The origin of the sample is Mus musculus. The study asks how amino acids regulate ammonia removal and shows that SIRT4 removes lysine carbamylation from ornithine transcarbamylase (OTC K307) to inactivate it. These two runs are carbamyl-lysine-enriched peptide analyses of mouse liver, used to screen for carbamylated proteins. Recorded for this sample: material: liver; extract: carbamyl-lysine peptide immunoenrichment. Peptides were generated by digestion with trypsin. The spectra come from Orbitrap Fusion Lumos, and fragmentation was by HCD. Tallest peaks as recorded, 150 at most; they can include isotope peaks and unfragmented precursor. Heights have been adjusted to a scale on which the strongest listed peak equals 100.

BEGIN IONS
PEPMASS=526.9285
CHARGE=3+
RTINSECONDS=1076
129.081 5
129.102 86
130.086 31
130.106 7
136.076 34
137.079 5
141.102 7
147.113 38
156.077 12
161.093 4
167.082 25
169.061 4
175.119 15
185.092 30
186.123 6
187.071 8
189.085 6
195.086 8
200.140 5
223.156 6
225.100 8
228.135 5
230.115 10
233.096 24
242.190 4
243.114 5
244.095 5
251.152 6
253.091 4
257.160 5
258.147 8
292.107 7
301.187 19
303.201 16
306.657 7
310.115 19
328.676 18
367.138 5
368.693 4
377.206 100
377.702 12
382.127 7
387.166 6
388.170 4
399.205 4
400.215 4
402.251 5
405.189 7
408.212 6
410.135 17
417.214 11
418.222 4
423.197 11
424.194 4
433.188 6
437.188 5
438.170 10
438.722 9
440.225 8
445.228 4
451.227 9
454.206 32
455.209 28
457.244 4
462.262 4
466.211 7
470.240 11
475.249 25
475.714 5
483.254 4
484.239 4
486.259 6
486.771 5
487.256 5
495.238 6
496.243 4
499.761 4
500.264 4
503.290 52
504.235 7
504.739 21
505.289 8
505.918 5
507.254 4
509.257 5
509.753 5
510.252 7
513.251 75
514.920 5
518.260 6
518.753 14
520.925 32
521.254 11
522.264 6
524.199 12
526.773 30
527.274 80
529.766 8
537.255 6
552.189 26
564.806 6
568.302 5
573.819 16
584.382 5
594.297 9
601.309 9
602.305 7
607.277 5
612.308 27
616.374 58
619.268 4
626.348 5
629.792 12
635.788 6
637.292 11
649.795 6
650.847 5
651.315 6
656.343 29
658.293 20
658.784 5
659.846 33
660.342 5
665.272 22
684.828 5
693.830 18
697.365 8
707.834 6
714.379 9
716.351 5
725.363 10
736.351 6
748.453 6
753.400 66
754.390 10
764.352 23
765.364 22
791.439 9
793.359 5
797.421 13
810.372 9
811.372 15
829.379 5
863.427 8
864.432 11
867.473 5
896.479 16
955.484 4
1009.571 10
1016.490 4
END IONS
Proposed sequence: EMGDHLVK[Carbamidomethyl]HGDGVK
Match confidence: 90%
Mods: carbamidomethylation on K8; Molecular formula: C66H107N21O22S; Calculated mass: 1577.7620 Da; Mass error: +1.0 ppm; Matched intensity: 27%; Cleavages seen: 10 of 13; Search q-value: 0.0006; Precursor neutral mass: 1577.764 Da
Fragment assignments: y1-H2O (129.102), y1 (147.113), y12++ (659.846), parent-H2O+++ (520.925), y1-NH3 (130.086), y6 (612.308), b5-H2O (552.189), y5 (475.249), a2 (233.096), b6-H2O (665.272), b12-H2O++ (658.293), internal GDH (310.115), y3 (303.201), y8 (896.479), y10++ (573.819), y7 (797.421), internal GDHL (423.197), y9 (1009.571), y13++ (725.363), y6-H2O (594.297), y9++ (505.289), y1-H2O M+1 (130.106), y6++ (306.657), b13-H2O++ (707.834), y12++ M+1 (660.342), b12-NH3++ (658.784), y13-H2O++ (716.351), b8++ (484.239), y4-H2O (400.215), y5-H2O (457.244)